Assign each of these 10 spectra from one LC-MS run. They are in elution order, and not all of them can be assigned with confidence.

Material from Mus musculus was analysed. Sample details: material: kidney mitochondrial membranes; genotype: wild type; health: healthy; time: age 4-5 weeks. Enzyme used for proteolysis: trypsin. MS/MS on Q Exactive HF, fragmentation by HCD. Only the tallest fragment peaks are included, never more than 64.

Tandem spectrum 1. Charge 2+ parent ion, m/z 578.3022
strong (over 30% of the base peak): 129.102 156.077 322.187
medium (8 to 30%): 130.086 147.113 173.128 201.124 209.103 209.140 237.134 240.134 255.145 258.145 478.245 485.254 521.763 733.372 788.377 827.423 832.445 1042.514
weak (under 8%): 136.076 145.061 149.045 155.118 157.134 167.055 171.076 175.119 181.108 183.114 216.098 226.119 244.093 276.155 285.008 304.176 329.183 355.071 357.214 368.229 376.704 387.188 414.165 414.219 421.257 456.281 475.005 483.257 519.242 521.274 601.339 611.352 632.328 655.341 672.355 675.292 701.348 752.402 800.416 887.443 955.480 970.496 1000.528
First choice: ISGASEKDIVH
Reliability: very high, 99%
Not ruled out: none close
PTMs: none
Precursor error: -2.9 ppm
Intensity explained: 51%
Protein: Glutamate dehydrogenase 1, mitochondrial (Glud1, P26443)
Species: Mus musculus
Ions assigned:
| m/z | ion |
|---|---|
| 145.061 | internal SG |
| 156.077 | y1+ |
| 173.128 | a2+ |
| 183.114 | b2-H2O+ |
| 201.124 | b2+ |
| 216.098 | internal SGA |
| 237.134 | y2-H2O+ |
| 240.134 | b3-H2O+ |
| 255.145 | y2+ |
| 258.145 | b3+ |
| 329.183 | b4+ |
| 357.214 | internal KDI |
| 368.229 | y3+ |
| 414.219 | y7++ |
| 456.281 | internal KDIV |
| 478.245 | y9++ |
| 483.257 | y4+ |
| 521.763 | y10++ |
| 611.352 | y5+ |
| 655.341 | b7-H2O+ |
| 788.377 | b8+ |
| 827.423 | y7+ |
| 955.480 | y9+ |
| 1000.528 | b10+ |
| 1042.514 | y10+ |

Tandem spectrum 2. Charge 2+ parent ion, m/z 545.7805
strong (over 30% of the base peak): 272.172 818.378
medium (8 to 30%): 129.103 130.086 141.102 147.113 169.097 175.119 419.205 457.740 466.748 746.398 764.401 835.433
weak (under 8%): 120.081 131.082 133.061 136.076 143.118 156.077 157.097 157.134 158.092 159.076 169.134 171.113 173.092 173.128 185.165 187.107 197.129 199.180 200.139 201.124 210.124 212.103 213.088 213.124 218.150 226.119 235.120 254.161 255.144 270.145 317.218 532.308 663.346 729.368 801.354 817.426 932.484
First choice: GTPATMSQVAK
Reliability: very high, 99%
Not ruled out: none close
PTMs: none
Precursor error: -2.2 ppm
Intensity explained: 33%
Protein: Cytochrome c1, heme protein, mitochondrial (Cyc1, Q9D0M3)
Species: Mus musculus
Ions assigned:
| m/z | ion |
|---|---|
| 129.103 | y1-H2O+ |
| 130.086 | y1-NH3+ |
| 131.082 | a2+ |
| 147.113 | y1+ |
| 159.076 | b2+ |
| 200.139 | y2-H2O+ |
| 201.124 | y2-NH3+ |
| 218.150 | y2+ |
| 270.145 | internal TPA |
| 317.218 | y3+ |
| 457.740 | y9-H2O++ |
| 466.748 | y9++ |
| 532.308 | y5+ |
| 663.346 | y6+ |
| 764.401 | y7+ |
| 817.426 | y8-H2O+ |
| 835.433 | y8+ |
| 932.484 | y9+ |

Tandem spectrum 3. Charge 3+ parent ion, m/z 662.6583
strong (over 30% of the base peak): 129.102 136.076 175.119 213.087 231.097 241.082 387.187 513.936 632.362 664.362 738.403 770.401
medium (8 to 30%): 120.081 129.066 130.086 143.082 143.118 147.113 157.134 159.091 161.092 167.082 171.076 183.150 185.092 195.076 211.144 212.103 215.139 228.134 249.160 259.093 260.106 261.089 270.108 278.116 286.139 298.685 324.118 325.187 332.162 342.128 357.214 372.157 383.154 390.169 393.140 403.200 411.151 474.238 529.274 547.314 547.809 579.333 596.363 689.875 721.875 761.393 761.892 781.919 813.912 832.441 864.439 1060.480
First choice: EETSPDGIM(ox)TEALPPARR
Reliability: high, 90%
Not ruled out: none close
PTMs: oxidation on M9
Precursor error: +0.3 ppm
Intensity explained: 47%
Protein: NADH dehydrogenase [ubiquinone] 1 beta subcomplex subunit 9 (Ndufb9, Q9CQJ8)
Species: Mus musculus
Ions assigned:
| m/z | ion |
|---|---|
| 175.119 | y1+ |
| 231.097 | a2+ |
| 241.082 | b2-H2O+ |
| 259.093 | b2+ |
| 270.108 | internal PDG |
| 286.139 | internal TSP |
| 298.685 | y5++ |
| 342.128 | b3-H2O+ |
| 579.333 | y5-NH3+ |
| 596.363 | y5+ |
| 632.362 | y12-CH4SO++ |
| 664.362 | y12++ |
| 689.875 | y13-CH4SO++ |
| 721.875 | y13++ |
| 738.403 | y14-CH4SO++ |
| 761.393 | y14-H2O++ |
| 761.892 | y14-NH3++ |
| 770.401 | y14++ |
| 781.919 | y15-CH4SO++ |
| 813.912 | y15++ |
| 832.441 | y16-CH4SO++ |
| 864.439 | y16++ |

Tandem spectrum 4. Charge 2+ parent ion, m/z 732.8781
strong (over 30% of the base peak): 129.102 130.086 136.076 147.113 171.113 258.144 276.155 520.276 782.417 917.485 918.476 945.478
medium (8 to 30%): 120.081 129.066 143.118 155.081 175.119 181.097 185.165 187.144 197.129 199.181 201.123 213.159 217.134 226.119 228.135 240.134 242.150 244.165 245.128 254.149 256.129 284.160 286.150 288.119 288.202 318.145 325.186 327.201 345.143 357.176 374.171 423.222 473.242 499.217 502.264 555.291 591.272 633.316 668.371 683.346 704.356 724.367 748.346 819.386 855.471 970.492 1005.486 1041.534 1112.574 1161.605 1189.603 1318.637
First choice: REPATINYPFEK
Reliability: very high, 99%
Not ruled out: none close
PTMs: none
Precursor error: +0.5 ppm
Intensity explained: 61%
Protein: NADH dehydrogenase [ubiquinone] iron-sulfur protein 8, mitochondrial (Ndufs8, Q8K3J1)
Species: Mus musculus
Ions assigned:
| m/z | ion |
|---|---|
| 120.081 | Imm-F |
| 129.102 | y1-H2O+ |
| 130.086 | y1-NH3+ |
| 136.076 | Imm-Y |
| 147.113 | y1+ |
| 217.134 | internal PF-CO |
| 228.135 | internal IN |
| 245.128 | internal PF |
| 258.144 | y2-H2O+ |
| 276.155 | y2+ |
| 286.150 | b2+ |
| 374.171 | internal PFE |
| 423.222 | y3+ |
| 473.242 | b8++ |
| 502.264 | y4-H2O+ |
| 520.276 | y4+ |
| 555.291 | b5+ |
| 668.371 | b6+ |
| 683.346 | y5+ |
| 724.367 | prec-NH3++ |
| 782.417 | b7+ |
| 917.485 | a8+ |
| 945.478 | b8+ |
| 1161.605 | y10-H2O+ |
| 1189.603 | b10+ |
| 1318.637 | b11+ |

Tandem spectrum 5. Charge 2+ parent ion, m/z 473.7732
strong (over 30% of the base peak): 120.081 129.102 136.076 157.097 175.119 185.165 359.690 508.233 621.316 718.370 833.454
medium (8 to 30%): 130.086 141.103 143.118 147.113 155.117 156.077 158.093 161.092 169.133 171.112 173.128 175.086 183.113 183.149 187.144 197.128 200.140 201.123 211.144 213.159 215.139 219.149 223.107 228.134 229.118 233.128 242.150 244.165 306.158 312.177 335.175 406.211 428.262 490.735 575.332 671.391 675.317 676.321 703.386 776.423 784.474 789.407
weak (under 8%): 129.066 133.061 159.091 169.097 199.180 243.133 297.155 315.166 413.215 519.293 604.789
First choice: IGGSLLAGMK
Reliability: high, 90%
Not ruled out: none close
PTMs: none
Precursor error: +0.1 ppm
Intensity explained: 22%
Protein: Protein SCO1 homolog, mitochondrial (Sco1, Q5SUC9)
Species: Mus musculus
Ions assigned:
| m/z | ion |
|---|---|
| 129.102 | y1-H2O+ |
| 130.086 | y1-NH3+ |
| 143.118 | a2+ |
| 147.113 | y1+ |
| 171.112 | b2+ |
| 200.140 | a3+ |
| 228.134 | b3+ |
| 297.155 | b4-H2O+ |
| 315.166 | b4+ |
| 335.175 | y3+ |
| 406.211 | y4+ |
| 519.293 | y5+ |
| 833.454 | y9+ |

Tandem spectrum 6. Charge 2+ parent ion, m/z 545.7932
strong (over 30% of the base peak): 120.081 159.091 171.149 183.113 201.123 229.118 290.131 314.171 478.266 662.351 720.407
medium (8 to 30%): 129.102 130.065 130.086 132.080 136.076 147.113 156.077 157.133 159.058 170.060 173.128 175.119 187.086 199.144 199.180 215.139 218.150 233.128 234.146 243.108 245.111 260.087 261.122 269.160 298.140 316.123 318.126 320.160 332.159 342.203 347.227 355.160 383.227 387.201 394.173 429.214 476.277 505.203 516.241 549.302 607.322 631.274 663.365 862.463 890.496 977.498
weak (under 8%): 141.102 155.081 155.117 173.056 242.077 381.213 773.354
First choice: IDSLWEISK
Reliability: very high, 99%
Not ruled out: none close
PTMs: none
Precursor error: +1.1 ppm
Intensity explained: 32%
Protein: NADH dehydrogenase [ubiquinone] flavoprotein 1, mitochondrial (Ndufv1, Q91YT0)
Species: Mus musculus
Ions assigned:
| m/z | ion |
|---|---|
| 129.102 | y1-H2O+ |
| 130.086 | y1-NH3+ |
| 147.113 | y1+ |
| 159.091 | Imm-W |
| 201.123 | a2+ |
| 229.118 | b2+ |
| 234.146 | y2+ |
| 298.140 | b3-H2O+ |
| 347.227 | y3+ |
| 387.201 | internal SLW |
| 429.214 | internal LWE |
| 476.277 | y4+ |
| 516.241 | internal SLWE |
| 662.351 | y5+ |
| 862.463 | y7+ |
| 977.498 | y8+ |

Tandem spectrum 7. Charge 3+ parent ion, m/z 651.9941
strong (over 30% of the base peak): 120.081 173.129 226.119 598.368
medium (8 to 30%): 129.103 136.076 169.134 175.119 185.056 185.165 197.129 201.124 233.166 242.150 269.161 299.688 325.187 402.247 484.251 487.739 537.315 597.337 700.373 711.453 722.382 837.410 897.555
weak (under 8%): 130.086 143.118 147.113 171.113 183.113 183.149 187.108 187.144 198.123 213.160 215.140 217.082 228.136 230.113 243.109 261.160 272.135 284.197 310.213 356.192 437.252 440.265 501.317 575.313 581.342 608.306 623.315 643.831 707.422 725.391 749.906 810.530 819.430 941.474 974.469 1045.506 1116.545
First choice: DDPQVLAVAAHDVGEYVR
Reliability: very high, 99%
Not ruled out: none close
PTMs: none
Precursor error: +0.6 ppm
Intensity explained: 18%
Protein: V-type proton ATPase subunit H (Atp6v1h, Q8BVE3)
Species: Mus musculus
Ions assigned:
| m/z | ion |
|---|---|
| 136.076 | Imm-Y |
| 175.119 | y1+ |
| 437.252 | y3+ |
| 487.739 | y8++ |
| 575.313 | y16+++ |
| 608.306 | y11++ |
| 623.315 | y5+ |
| 643.831 | y12++ |
| 700.373 | y13++ |
| 722.382 | y6+ |
| 749.906 | y14++ |
| 837.410 | y7+ |
| 974.469 | y8+ |
| 1045.506 | y9+ |
| 1116.545 | y10+ |

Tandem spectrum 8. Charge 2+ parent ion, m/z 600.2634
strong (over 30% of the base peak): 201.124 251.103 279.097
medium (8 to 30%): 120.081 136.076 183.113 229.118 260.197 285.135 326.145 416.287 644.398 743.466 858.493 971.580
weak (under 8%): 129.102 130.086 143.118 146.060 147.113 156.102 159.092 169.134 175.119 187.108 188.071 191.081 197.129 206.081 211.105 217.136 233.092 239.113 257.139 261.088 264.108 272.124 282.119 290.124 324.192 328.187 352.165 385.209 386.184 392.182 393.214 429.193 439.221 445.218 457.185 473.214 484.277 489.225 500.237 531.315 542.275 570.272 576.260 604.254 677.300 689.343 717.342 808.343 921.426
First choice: DYLMSTHFW
Reliability: moderate, 70%
Not ruled out: something else, very low, 30%
Ions assigned:
| m/z | ion |
|---|---|
| 120.081 | Imm-F |
| 136.076 | Imm-Y |
| 159.092 | Imm-W |
| 251.103 | a2+ |
| 261.088 | b2-H2O+ |
| 279.097 | b2+ |
| 326.145 | internal STH |
| 352.165 | y2+ |
| 386.184 | internal THF |
| 392.182 | b3+ |
| 457.185 | internal MSTH |
| 473.214 | internal STHF |
| 489.225 | y3+ |
| 677.300 | y5+ |
| 808.343 | y6+ |
| 921.426 | y7+ |

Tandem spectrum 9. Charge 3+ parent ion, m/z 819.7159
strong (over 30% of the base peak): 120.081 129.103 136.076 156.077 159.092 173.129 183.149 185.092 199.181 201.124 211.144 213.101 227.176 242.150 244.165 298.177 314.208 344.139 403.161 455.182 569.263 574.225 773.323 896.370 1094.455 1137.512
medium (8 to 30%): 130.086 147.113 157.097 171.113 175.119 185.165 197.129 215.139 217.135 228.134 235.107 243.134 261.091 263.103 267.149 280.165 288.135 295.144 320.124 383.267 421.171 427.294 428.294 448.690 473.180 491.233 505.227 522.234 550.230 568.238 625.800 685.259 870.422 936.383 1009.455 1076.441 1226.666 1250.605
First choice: WMHPSQELQIIGTYAQTEMGH
Reliability: very high, 99%
Not ruled out: none close
PTMs: none
Precursor error: +0.2 ppm
Intensity explained: 34%
Protein: Peroxisomal acyl-coenzyme A oxidase 1 (Acox1, Q9R0H0)
Species: Mus musculus
Ions assigned:
| m/z | ion |
|---|---|
| 136.076 | Imm-Y |
| 156.077 | y1+ |
| 159.092 | Imm-W |
| 213.101 | y2+ |
| 344.139 | y3+ |
| 448.690 | b7++ |
| 455.182 | b3+ |
| 473.180 | y4+ |
| 505.227 | b8++ |
| 569.263 | b9++ |
| 574.225 | y5+ |
| 625.800 | b10++ |
| 685.259 | y6-NH3+ |
| 773.323 | y7+ |
| 896.370 | b7+ |
| 936.383 | y8+ |
| 1009.455 | b8+ |
| 1076.441 | y10-H2O+ |
| 1094.455 | y10+ |
| 1137.512 | b9+ |
| 1250.605 | b10+ |

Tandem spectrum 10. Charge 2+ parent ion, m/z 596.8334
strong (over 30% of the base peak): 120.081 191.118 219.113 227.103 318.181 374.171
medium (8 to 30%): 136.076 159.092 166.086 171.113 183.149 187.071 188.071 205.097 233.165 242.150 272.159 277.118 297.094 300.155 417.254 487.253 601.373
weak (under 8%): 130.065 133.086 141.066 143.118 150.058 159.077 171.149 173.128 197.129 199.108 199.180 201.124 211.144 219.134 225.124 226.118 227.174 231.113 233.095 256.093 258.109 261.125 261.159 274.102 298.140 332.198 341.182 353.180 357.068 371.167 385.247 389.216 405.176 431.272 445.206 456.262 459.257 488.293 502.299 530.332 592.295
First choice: AFVVLAPEFLS
Reliability: very high, 98%
Not ruled out: none close
PTMs: none
Precursor error: -1.4 ppm
Intensity explained: 42%
Protein: Acyl-coenzyme A synthetase ACSM2, mitochondrial (Acsm2, Q8K0L3)
Species: Mus musculus
Ions assigned:
| m/z | ion |
|---|---|
| 120.081 | Imm-F |
| 191.118 | a2+ |
| 201.124 | y2-H2O+ |
| 219.113 | b2+ |
| 219.134 | y2+ |
| 298.140 | internal APE |
| 318.181 | b3+ |
| 374.171 | internal PEF |
| 417.254 | b4+ |
| 445.206 | internal APEF |
| 487.253 | internal PEFL |
| 530.332 | b5+ |
| 592.295 | y5+ |
| 601.373 | b6+ |